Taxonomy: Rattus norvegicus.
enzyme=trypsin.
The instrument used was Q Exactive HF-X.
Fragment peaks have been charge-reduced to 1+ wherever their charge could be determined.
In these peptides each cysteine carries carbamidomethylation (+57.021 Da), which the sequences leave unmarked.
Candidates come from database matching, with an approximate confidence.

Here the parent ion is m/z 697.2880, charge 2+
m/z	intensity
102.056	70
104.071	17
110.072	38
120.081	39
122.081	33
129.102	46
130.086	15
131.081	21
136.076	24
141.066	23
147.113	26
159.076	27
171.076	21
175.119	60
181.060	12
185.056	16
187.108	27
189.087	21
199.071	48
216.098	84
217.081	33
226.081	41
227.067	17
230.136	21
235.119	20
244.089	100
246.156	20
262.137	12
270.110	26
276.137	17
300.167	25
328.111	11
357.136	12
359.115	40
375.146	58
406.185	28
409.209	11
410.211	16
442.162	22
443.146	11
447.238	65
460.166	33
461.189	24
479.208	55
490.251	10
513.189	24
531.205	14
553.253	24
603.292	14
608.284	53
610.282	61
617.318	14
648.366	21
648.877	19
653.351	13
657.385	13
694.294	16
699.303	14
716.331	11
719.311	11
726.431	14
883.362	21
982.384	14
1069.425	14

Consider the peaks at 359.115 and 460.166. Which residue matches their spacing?
The difference is 101.051, which corresponds to threonine (T), residue mass 101.048.

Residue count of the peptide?
Residues: 11.

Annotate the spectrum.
{"y1 +R": 175.119, "b2 +DQ": 244.089, "b3 +D": 359.115, "b4 +T": 460.166, "b5 +A": 531.205, "b2-H2O": 226.081, "b2-NH3": 227.067, "b4-H2O": 442.162, "b4-NH3": 443.146, "b5-H2O": 513.189, "a2": 216.098, "Y immonium": 136.076}

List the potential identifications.
DQDTATYYCTR
Estimated confidence: 98%
Not ruled out: none

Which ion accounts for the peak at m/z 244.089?
m/z 244.089 represents b2, namely the first 2 residues (DQ), charge 1+.

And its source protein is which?
Ig-like domain-containing protein (A0ABK0LDR5), residues 90 to 100.